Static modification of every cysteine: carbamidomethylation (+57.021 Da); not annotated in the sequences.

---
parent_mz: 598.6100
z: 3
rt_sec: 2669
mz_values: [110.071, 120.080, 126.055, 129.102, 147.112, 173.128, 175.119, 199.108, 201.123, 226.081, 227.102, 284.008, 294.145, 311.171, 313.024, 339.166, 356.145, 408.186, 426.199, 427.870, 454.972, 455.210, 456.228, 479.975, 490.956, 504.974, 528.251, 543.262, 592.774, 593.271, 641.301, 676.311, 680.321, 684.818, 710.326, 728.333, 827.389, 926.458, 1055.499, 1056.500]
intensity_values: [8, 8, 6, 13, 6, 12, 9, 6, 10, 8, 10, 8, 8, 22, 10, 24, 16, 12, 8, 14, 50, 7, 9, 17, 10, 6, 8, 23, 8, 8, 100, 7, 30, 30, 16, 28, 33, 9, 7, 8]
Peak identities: [(175.119, "y1"), (456.228, "y4"), (543.262, "y5"), (680.321, "y6"), (827.389, "y7"), (926.458, "y8"), (1055.499, "y9"), (528.251, "y9++"), (592.774, "y10++"), (641.301, "y11++"), (684.818, "y12++"), (728.333, "y13++"), (226.081, "b2"), (339.166, "b3"), (426.199, "b4"), (408.186, "b4-H2O"), (311.171, "a3"), (173.128, "internal LS-CO"), (199.108, "internal PE-CO"), (201.123, "internal LS"), (227.102, "internal PE"), (356.145, "internal PEE"), (455.210, "internal PEEV"), (110.071, "immonium H"), (120.080, "immonium F"), (593.271, "y10++ iso1"), (1056.500, "y9 iso1")]
Putative peptide: (-17.03)-QNLSSPEEVFHSGHSR
Assignment confidence: 99%
Mods: cyclisation to pyroglutamate on the N-terminus; Formula: C76H112N24O27; Precursor error: -2.6 ppm; Bonds covered: 12 of 15; Protein match: Early estrogen-induced gene 1 protein (EEIG1, Q5T9C2); Position in protein: 213-228; Taxon: Homo sapiens; Precursor neutral mass: 1792.808 Da; Residues the ladder does not order: Q1-N2, G13-S15

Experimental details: Sample source (organism): Homo sapiens. MS2 fragmentation method: HCD.